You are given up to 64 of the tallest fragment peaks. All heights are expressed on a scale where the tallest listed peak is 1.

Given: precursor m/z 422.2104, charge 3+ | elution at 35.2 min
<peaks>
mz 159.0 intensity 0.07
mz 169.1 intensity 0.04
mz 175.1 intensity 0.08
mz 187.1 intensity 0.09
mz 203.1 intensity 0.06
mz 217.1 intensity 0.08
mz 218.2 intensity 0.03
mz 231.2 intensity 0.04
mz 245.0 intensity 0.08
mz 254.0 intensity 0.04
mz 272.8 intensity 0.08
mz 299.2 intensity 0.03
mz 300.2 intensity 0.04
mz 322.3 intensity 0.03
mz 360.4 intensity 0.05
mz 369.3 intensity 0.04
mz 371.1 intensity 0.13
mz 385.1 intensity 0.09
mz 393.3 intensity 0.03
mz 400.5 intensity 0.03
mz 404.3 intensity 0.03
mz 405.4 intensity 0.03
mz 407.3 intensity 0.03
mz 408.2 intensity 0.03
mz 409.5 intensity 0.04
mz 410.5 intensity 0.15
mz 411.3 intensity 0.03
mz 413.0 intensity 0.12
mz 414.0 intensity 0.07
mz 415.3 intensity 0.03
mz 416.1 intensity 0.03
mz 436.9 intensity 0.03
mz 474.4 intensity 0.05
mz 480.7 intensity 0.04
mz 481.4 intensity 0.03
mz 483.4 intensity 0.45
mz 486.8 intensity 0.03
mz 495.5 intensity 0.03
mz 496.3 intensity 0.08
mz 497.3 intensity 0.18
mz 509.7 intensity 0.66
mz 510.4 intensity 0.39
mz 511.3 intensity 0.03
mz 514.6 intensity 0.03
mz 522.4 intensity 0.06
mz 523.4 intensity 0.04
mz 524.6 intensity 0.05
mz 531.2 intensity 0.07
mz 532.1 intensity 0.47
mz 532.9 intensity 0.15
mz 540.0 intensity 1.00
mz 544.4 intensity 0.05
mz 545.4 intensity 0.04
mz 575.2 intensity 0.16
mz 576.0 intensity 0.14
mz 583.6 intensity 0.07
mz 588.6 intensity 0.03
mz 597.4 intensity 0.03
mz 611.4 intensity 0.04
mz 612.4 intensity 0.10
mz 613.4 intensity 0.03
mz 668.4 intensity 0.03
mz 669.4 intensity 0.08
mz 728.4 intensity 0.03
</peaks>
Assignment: DAIEADKEAFR (prob. 0.99)
Formula: C54H85N15O20 | Theoretical neutral mass: 1263.6095 Da | Mass error: -0.1 ppm | Intensity explained: 31% | Backbone bonds with an ion: 7 of 10 | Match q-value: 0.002 | Protein match: Ornithine cyclodeaminase (CD630_05440, Q188Y6) | Residues: 17-27 | Precursor neutral mass: 1263.609 Da | Order not shown by the fragments: E4-K7
Assignments: y9++ at 540.0, y8++ at 483.4, y10++ at 575.2, b2 at 187.1, y1 at 175.1, a2 at 159.0, y4 at 522.4, b3 at 300.2, y3 at 393.3, y2 at 322.3

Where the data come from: Sample origin: Clostridioides difficile 630. Sample conditions: strain: 630Δerm; material: cells; extract: cytosolic protein fraction; medium: brain heart infusion (BHI) complex medium; time: late exponential phase; internal standard: 15N-labelled cells grown on 15N-CDCM. Proteins were cut into peptides with trypsin. Acquired on LTQ Orbitrap Velos with CID. Low-resolution MS/MS; allow 0.5 m/z on fragment masses.